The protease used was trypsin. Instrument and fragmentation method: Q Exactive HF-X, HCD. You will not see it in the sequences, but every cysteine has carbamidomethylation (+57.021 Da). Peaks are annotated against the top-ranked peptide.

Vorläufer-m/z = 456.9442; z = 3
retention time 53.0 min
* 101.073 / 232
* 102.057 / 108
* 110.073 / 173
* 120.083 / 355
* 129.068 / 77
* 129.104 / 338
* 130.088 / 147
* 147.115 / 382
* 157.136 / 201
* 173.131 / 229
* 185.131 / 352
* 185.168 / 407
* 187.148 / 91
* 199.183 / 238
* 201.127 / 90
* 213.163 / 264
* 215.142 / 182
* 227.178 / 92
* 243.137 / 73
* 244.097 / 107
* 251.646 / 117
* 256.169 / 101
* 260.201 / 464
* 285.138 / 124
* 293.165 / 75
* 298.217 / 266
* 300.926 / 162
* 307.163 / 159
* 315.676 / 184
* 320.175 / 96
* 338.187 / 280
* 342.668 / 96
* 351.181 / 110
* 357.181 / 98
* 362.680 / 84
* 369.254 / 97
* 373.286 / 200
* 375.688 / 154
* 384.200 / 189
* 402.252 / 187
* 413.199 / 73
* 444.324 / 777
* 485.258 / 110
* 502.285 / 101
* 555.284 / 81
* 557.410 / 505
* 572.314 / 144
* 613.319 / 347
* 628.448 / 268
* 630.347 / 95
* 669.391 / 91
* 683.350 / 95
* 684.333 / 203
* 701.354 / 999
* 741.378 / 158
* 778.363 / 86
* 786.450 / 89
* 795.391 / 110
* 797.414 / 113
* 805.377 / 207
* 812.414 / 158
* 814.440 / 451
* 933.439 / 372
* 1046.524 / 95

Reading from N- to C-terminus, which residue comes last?
Lysine, i.e. K.

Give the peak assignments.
{"147.12": "y1+", "260.20": "y2+", "373.29": "y3+", "187.15": "y3++", "444.32": "y4+", "557.41": "y5+", "628.45": "y6+", "201.13": "b2+", "338.19": "b3+", "485.26": "b4+", "613.32": "b5+", "307.16": "b5++", "741.38": "b6+", "812.41": "b7+", "129.10": "y1-H2O+", "130.09": "y1-NH3+", "320.18": "b3-H2O+", "362.68": "b6-NH3++", "795.39": "b7-NH3+", "173.13": "a2+", "256.17": "int AIA", "298.22": "int IAL", "369.25": "int AIAL", "413.20": "int HFQ", "101.07": "immonium Q", "110.07": "immonium H", "120.08": "immonium F"}

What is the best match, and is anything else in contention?
SIHFQQAIALLK
Chance of being right: 99%
Next best: nothing close

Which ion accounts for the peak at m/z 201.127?
m/z 201.127 is due to b2+, that is, the first 2 residues (SI), charge 1+.

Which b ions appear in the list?
b2, b3, b4, b5, b6 and b7.